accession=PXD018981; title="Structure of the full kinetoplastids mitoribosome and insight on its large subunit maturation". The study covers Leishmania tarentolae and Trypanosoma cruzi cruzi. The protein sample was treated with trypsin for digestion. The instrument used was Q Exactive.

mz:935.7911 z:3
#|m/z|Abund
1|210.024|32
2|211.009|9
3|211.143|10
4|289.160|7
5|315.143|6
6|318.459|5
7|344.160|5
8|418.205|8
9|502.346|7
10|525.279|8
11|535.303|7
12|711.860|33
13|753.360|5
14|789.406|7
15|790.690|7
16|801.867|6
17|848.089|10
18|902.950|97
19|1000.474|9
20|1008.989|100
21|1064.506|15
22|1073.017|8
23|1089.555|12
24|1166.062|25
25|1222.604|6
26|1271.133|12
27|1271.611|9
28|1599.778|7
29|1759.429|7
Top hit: YTPIWQPDPAVDHVAPLRESDENR
Match confidence: fairly confident, 90%
PTMs: none | Calculated mass: 2804.3518 Da | Error: -0.1 ppm | Share of listed intensity explained: 73% | Precursor neutral mass: 2804.351 Da | Order not fixed by the main ion series: Y1-T2, P7-D8, P9-D12, H13-D21, N23-R24
What each peak is: 289.160 -> y2 | 418.205 -> y3 | 711.860 -> y12^2 | 902.950 -> y16^2 | 1008.989 -> y18^2 | 1073.017 -> y19^2 | 1166.062 -> y20^2 | 1222.604 -> y21^2 | 1271.133 -> y22^2 | 1000.474 -> y8-18 | 1064.506 -> y19-17^2 | 344.160 -> b3-18 | 211.143 -> internal PI | 315.143 -> internal WQ | 525.279 -> internal PIWQ